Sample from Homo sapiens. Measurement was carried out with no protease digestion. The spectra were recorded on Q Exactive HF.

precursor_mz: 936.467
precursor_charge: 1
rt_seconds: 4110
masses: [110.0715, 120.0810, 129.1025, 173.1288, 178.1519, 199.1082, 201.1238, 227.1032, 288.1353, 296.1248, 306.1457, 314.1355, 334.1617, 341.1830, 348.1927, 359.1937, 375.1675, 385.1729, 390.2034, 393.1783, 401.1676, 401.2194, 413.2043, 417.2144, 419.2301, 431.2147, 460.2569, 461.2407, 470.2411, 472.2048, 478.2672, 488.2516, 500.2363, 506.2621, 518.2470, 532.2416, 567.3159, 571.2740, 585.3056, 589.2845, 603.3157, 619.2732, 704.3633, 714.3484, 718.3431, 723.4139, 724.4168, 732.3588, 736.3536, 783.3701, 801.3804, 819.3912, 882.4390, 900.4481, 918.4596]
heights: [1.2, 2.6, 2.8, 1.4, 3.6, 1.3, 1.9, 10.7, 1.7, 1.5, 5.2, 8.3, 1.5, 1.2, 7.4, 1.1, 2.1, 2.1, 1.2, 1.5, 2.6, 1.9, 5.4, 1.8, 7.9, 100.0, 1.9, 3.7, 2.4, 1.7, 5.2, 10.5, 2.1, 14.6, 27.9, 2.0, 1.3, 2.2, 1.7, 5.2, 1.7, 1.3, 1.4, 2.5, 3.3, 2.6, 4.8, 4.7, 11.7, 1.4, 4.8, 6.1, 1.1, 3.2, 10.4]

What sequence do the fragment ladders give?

A precursor at m/z 936.467 with charge 1+ means a neutral mass of 935.460 Da.

y-ion series, C-terminus onward, starting at 19.018 (water plus a proton):
y? 334.1617: +315.1439 = unidentified residues
y? 431.2147: +97.0530 = P
y? 518.2470: +87.0323 = S
y? 589.2845: +71.0375 = A
y? 736.3536: +147.0691 = F
Difference between MH+ and the last y ion: 200.11 = possibly L/I + S, or T + V

The b ions, taken from the N-terminus, build up from a proton (1.007):
b2 201.1238: +200.1165 = possibly L/I + S, or T + V
b3 348.1927: +147.0689 = F
b4 419.2301: +71.0374 = A
b5 506.2621: +87.0320 = S
b6 603.3157: +97.0536 = P
b7 732.3588: +129.0431 = E
b8 819.3912: +87.0324 = S
The whole peptide (MH+ - H2O) lies 99.07 above the last b ion, matching V

That gives {200.1165}FASPESV; these steps do not settle the rest.

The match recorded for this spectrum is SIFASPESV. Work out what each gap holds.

- SI: calculated 200.116, observed 200.1165
The whole peptide comes to 935.460 Da, against 935.460 measured.

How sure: 99%
Annotation:
| m/z | ion |
|---|---|
| 120.0810 | imm F |
| 173.1288 | a2 |
| 199.1082 | internal-PE-CO |
| 201.1238 | b2 |
| 227.1032 | internal-PE |
| 288.1353 | internal-FAS-H2O |
| 296.1248 | internal-SPE-H2O |
| 306.1457 | internal-FAS |
| 314.1355 | internal-SPE |
| 334.1617 | y3 |
| 348.1927 | b3 |
| 385.1729 | internal-ASPE |
| 401.1676 | internal-SPES |
| 401.2194 | b4-H2O |
| 413.2043 | y4-H2O |
| 419.2301 | b4 |
| 431.2147 | y4 |
| 478.2672 | a5 |
| 488.2516 | b5-H2O |
| 500.2363 | y5-H2O |
| 506.2621 | b5 |
| 518.2470 | y5 |
| 571.2740 | y6-H2O |
| 585.3056 | b6-H2O |
| 589.2845 | y6 |
| 603.3157 | b6 |
| 704.3633 | a7 |
| 714.3484 | b7-H2O |
| 718.3431 | y7-H2O |
| 732.3588 | b7 |
| 736.3536 | y7 |
| 801.3804 | b8-H2O |
| 819.3912 | b8 |
| 918.4596 | precursor-H2O |